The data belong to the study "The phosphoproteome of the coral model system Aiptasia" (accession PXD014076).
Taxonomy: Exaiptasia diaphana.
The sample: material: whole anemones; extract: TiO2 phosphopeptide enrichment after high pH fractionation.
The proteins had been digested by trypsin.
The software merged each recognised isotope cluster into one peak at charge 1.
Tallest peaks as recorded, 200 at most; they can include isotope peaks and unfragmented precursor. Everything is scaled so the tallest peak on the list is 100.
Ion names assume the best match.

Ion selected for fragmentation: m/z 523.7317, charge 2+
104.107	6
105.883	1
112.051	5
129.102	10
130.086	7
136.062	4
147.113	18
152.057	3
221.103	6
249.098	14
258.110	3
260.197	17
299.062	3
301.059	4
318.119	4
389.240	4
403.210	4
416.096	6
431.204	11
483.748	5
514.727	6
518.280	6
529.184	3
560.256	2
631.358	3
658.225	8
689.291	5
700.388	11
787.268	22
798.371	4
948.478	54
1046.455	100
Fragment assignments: y1-H2O at 129.102, y1-NH3 at 130.086, y1 at 147.113, a2 at 221.103, b2 at 249.098, y2 at 260.197, b3-H3PO4 at 318.119, y3 at 389.240, b3 at 416.096, b4-H3PO4 at 431.204, prec-H2O²⁺ at 514.727, y4 at 518.280, b4 at 529.184, y5 at 631.358, b5 at 658.225, b6-H3PO4 at 689.291, y6-H3PO4 at 700.388, b6 at 787.268, y6 at 798.371, prec at 1046.455
Top hit: [Gln->pyro-Glu]-QHS[Phospho]IEELK
Probability: 0.99
Modifications: cyclisation to pyroglutamate on the N-terminus and phosphorylation on S3 | Molecular formula: C42H68N11O18P